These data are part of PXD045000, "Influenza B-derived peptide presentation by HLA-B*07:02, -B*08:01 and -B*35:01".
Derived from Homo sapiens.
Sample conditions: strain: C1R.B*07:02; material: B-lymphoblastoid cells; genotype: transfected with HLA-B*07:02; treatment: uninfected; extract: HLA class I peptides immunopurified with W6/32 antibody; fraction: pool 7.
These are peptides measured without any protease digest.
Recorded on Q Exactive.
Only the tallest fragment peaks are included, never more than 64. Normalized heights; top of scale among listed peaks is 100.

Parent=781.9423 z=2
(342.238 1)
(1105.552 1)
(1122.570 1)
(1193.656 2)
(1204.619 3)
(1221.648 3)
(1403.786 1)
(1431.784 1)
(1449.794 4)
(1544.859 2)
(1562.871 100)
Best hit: APRRQQEQQVPIL
Confidence: 90%
Chemical formula: C67H115N23O20
Cleavages seen: 3 of 12
Source protein: Fatty acid synthase (FASN, P49327)
Taxon: Homo sapiens
Residues whose order the peaks leave open: A1-Q9, P11-I12
Assignments:
* 342.238 = y3
* 1122.570 = b9
* 1221.648 = b10
* 1431.784 = b12
* 1105.552 = b9-NH3
* 1204.619 = b10-NH3
* 1193.656 = a10
* 1403.786 = a12
* 1562.871 = precursor